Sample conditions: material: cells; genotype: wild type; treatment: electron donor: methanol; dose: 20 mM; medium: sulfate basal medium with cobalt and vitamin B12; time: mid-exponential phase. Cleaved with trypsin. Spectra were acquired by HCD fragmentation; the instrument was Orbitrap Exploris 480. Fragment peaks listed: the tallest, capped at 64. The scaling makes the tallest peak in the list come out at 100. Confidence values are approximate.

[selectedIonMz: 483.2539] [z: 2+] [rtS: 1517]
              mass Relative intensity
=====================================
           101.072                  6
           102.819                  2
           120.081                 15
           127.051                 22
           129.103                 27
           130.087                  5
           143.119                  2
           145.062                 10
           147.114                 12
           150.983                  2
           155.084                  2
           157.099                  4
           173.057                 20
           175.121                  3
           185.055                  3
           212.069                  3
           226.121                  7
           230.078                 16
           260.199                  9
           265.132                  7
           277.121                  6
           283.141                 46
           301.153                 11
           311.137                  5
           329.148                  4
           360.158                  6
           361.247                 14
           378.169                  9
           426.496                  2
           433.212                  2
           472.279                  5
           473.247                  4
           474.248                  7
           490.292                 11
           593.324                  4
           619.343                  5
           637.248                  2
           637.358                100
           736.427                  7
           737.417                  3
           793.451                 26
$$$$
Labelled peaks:
m/z 120.08: F immonium
m/z 129.10: y1-H2O
m/z 130.09: y1-NH3
m/z 145.06: a2
m/z 147.11: y1
m/z 157.10: GV internal
m/z 173.06: b2
m/z 212.07: b3-H2O
m/z 230.08: b3
m/z 260.20: y2
m/z 277.12: FE internal
m/z 301.15: a4
m/z 311.14: b4-H2O
m/z 329.15: b4
m/z 360.16: FET-H2O internal
m/z 361.25: y3
m/z 378.17: FET internal
m/z 433.21: GVFE internal
m/z 472.28: y4-H2O
m/z 474.25: prec-H2O 2+
m/z 490.29: y4
m/z 619.34: y5-H2O
m/z 637.36: y5
m/z 736.43: y6
m/z 793.45: y7
Call: GDGVFETLK
Probability: 0.99
Molecular formula: C43H68N10O15; Calculated mass: 964.4866 Da; Cleavages seen: 7 of 8; Protein match: 4-amino-4-deoxychorismate lyase (C3Y92_13555, A0A4P6HLW6); Position in protein: 55-63; Measured neutral mass: 964.493 Da; Stretches of unproven order: G1-D2